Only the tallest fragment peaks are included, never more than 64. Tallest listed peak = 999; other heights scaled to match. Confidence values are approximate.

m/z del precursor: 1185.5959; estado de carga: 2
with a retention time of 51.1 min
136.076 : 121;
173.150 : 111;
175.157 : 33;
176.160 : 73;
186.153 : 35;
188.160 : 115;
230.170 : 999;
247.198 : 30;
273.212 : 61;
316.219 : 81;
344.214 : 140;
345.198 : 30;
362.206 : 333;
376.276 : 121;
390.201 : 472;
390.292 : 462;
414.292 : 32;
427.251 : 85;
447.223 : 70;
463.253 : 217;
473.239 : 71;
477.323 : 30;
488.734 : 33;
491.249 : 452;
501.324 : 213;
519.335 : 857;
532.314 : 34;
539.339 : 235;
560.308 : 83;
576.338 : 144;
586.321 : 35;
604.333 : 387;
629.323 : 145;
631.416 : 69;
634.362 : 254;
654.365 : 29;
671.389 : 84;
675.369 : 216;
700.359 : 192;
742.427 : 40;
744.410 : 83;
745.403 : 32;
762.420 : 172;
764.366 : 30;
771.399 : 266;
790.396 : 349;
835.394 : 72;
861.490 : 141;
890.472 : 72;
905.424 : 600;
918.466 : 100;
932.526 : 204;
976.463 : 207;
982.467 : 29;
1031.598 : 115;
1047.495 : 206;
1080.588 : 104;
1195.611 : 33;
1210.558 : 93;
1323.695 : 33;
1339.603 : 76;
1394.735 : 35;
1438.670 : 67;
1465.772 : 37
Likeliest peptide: (tmt)-C(cam)TLADDAAYEVAVQDE(me)K(tmt) [90%]
Mods: a TMT 6/10/11-plex tag on the N-terminus, carbamidomethylation on C1, methylation on E16 and a TMT 6/10/11-plex tag on K17 | Error: -2.3 ppm | Explained intensity: 70% | Bond coverage: 16 of 16 | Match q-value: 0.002 | Protein's organism: Mus musculus | Measured neutral mass: 2369.177 Da | Stretches of unproven order: none
Fragment assignments:
136.076 : 121 (Imm-Y);
173.150 : 111 (?);
175.157 : 33 (?);
176.160 : 73 (?);
186.153 : 35 (?);
188.160 : 115 (?);
230.170 : 999 (tag ion);
247.198 : 30 (?);
273.212 : 61 (?);
316.219 : 81 (?);
344.214 : 140 (?);
345.198 : 30 (?);
362.206 : 333 (a1);
376.276 : 121 (y1);
390.201 : 472 (b1);
390.292 : 462 (?);
414.292 : 32 (?);
427.251 : 85 (?);
447.223 : 70 (?);
463.253 : 217 (a2);
473.239 : 71 (b2-H2O);
477.323 : 30 (?);
488.734 : 33 (?);
491.249 : 452 (b2);
501.324 : 213 (y2-H2O);
519.335 : 857 (y2);
532.314 : 34 (?);
539.339 : 235 (?);
560.308 : 83 (?);
576.338 : 144 (a3);
586.321 : 35 (b3-H2O);
604.333 : 387 (b3);
629.323 : 145 (?);
631.416 : 69 (?);
634.362 : 254 (y3);
654.365 : 29 (?);
671.389 : 84 (?);
675.369 : 216 (b4);
700.359 : 192 (?);
742.427 : 40 (?);
744.410 : 83 (y4-H2O);
745.403 : 32 (?);
762.420 : 172 (y4);
764.366 : 30 (?);
771.399 : 266 (?);
790.396 : 349 (b5);
835.394 : 72 (?);
861.490 : 141 (y5);
890.472 : 72 (?);
905.424 : 600 (b6);
918.466 : 100 (?);
932.526 : 204 (y6);
976.463 : 207 (b7);
982.467 : 29 (?);
1031.598 : 115 (y7);
1047.495 : 206 (b8);
1080.588 : 104 (?);
1195.611 : 33 (?);
1210.558 : 93 (b9);
1323.695 : 33 (y9);
1339.603 : 76 (b10);
1394.735 : 35 (y10);
1438.670 : 67 (b11);
1465.772 : 37 (y11)

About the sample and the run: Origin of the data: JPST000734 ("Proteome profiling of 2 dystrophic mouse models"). The sample was prepared from Mus musculus. Sample details: strain: C57BL/6 background; material: tibialis anterior muscle; health: mixed: healthy and Duchenne muscular dystrophy models; multiplexed genotypes: wild type, mdx, mdx52 (3 mice each); fraction: IEF fraction 21. The protease here was trypsin. MS2 spectra: HCD, acquired on Q Exactive.